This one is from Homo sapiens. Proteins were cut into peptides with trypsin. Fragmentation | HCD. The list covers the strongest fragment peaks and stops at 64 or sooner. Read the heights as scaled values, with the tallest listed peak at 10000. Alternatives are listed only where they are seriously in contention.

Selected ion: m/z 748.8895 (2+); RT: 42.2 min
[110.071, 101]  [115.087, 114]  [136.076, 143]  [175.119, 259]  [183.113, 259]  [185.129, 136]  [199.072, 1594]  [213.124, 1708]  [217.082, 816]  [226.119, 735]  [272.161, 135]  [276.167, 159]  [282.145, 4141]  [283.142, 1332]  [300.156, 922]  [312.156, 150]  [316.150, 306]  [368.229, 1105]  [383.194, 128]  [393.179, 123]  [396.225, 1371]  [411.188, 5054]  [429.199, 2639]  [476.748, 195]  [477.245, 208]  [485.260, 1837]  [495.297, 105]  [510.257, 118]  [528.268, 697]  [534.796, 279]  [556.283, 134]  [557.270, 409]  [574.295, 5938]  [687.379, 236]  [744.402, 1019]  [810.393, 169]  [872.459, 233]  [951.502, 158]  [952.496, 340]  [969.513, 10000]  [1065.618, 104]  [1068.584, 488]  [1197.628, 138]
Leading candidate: [+42.0106]-GLSEVPQGIPSNTR (prob. 0.99)
Modified residues: acetylation on the N-terminus
Chemical formula: C63H105N19O23
Theoretical neutral mass: 1495.7631 Da
Precursor error: +0.9 ppm
Share of listed intensity explained: 94%
Backbone bonds with an ion: 11 of 13
Protein: Leucine-rich repeat-containing protein 4 (LRRC4, Q9HBW1)
Location: 65-78
Observed mass: 1495.764 Da
Residues the ladder does not order: G1-L2, S11-N12
Assignments:
mz,ion
175.12,y_1
185.13,a_2
199.07,int. SE-H2O
213.12,b_2
217.08,int. SE
226.12,int. PQ
272.16,a_3
276.17,y_2
282.15,b_3-H2O
283.14,int. PQG
300.16,b_3
316.15,int. SEV
396.23,int. PQGI
411.19,b_4-H2O
429.20,b_4
476.75,y_9-NH3^2
477.25,y_4
485.26,y_9^2
510.26,b_5-H2O
528.27,b_5
534.80,y_10^2
556.28,y_5-H2O
557.27,y_5-NH3
574.30,y_5
687.38,y_6
744.40,y_7
810.39,b_8
872.46,y_8
951.50,y_9-H2O
969.51,y_9
1068.58,y_10
1197.63,y_11